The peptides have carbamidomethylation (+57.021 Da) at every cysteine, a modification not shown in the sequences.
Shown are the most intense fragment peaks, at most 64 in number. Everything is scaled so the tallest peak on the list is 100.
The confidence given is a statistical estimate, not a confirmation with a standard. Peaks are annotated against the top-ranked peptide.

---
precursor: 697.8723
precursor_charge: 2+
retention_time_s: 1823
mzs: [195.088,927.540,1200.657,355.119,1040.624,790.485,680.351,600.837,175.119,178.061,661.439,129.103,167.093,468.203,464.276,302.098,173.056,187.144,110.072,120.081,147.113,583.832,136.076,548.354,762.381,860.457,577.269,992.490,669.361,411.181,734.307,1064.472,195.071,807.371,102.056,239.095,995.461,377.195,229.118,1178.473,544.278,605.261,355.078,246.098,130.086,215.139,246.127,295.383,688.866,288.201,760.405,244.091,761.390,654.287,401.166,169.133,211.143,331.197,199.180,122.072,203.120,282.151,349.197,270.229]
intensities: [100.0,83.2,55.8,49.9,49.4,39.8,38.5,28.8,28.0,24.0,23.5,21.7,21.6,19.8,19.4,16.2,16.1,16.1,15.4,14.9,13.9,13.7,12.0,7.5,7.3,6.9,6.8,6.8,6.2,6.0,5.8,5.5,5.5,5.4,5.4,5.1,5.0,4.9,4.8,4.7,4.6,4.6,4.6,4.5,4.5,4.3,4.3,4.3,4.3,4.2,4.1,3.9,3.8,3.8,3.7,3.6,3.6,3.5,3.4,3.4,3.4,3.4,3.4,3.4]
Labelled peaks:
b2: 195.088
y7: 927.540
y9: 1200.657
b3: 355.119
y8: 1040.624
y6: 790.485
y9^2+: 600.837
y1: 175.119
y5: 661.439
a2: 167.093
b4: 468.203
y7^2+: 464.276
imm. H: 110.072
imm. F: 120.081
y4: 548.354
a5: 577.269
y10^2+: 669.361
internal HCL: 411.181
b6: 734.307
imm. E: 102.056
b5: 605.261
precursor-H2O^2+: 688.866
y2: 288.201
Candidate: GHCLHEIFLLR [99%]
Modifications: only the fixed ones | Elemental formula: C63H99N19O15S | Error: +0.8 ppm | Bonds covered: 9 of 10 | From protein: Alkyldihydroxyacetonephosphate synthase, peroxisomal (AGPS, O00116) | Neutral mass: 1393.730 Da

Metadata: This sample is of Homo sapiens origin. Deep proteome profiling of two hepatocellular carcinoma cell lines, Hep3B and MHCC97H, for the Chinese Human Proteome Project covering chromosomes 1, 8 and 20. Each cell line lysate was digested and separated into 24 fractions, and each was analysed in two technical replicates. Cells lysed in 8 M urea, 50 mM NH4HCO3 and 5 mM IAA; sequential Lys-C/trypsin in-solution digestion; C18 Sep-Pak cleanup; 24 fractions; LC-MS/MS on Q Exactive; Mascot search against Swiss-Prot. Recorded for this sample: run type: fraction series; strain: Hep3B; material: cells; health: hepatocellular carcinoma; method: Q Exactive, data-dependent LC-MS/MS; fraction: fraction 16. Fragmentation mode: HCD.